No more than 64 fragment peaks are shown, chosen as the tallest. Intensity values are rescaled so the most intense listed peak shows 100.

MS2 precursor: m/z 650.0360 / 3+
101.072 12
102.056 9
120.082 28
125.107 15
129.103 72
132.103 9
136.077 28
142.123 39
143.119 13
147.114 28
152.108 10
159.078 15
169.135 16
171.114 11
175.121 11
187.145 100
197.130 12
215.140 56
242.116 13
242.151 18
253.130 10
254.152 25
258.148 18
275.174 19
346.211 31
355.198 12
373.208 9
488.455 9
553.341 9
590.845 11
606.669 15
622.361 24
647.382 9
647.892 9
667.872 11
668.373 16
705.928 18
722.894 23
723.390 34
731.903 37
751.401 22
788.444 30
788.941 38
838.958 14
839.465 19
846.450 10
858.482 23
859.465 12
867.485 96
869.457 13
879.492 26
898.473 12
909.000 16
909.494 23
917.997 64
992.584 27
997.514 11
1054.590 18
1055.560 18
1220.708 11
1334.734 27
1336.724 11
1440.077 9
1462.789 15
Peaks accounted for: 147.114 (y1 +K); 275.174 (y2 +Q); 346.211 (y3 +A); 622.361 (y5 +YI); 751.401 (y6 +E); 879.492 (y7 +K); 992.584 (y8 +L); 553.341 (y9(2+) +I); 1220.708 (y10 +D); 1334.734 (y11 +N); 667.872 (y11(2+)); 1462.789 (y12 +Q); 731.903 (y12(2+)); 788.444 (y13(2+) +I); 838.958 (y14(2+) +T); 867.485 (y15(2+) +G); 917.997 (y16(2+) +T); 215.140 (b2 +LT); 373.208 (b4 +GT); 129.103 (y1-H2O); 258.148 (y2-NH3); 722.894 (y12-H2O(2+)); 723.390 (y12-NH3(2+)); 858.482 (y15-H2O(2+)); 909.000 (y16-H2O(2+)); 909.494 (y16-NH3(2+)); 197.130 (b2-H2O); 254.152 (b3-H2O); 355.198 (b4-H2O); 590.845 (b11-NH3(2+)); 187.145 (a2); 159.078 (int(TG)); 242.151 (int(IQ)); 101.072 (imm(Q)); 102.056 (imm(E)); 136.077 (imm(Y)); 668.373 (y11(2+) 13C); 788.941 (y13(2+) 13C); 839.465 (y14(2+) 13C)
Best hit: LTGTIQNDILKEYIAQK
Conf.: very strong, 99%
Modifications: none; Chemical formula: C87H146N22O28; Calculated monoisotopic mass: 1947.0677 Da; Precursor mass error: +9.5 ppm; Intensity explained: 76%; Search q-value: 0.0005; Precursor neutral mass: 1947.086 Da; Stretches of unproven order: Y13-I14

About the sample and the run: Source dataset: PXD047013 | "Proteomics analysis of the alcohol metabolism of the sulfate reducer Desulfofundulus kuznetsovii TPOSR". The sample originates from Desulfofundulus sp. TPOSR. Conditions of this sample: strain: TPOSR (DSM 110707); genome: GCF_011393055.1; material: cells; treatment: methanol (20 mM) as electron donor; time: mid-exponential phase. Protein cleavage by trypsin. Setup: Orbitrap Exploris 480, HCD.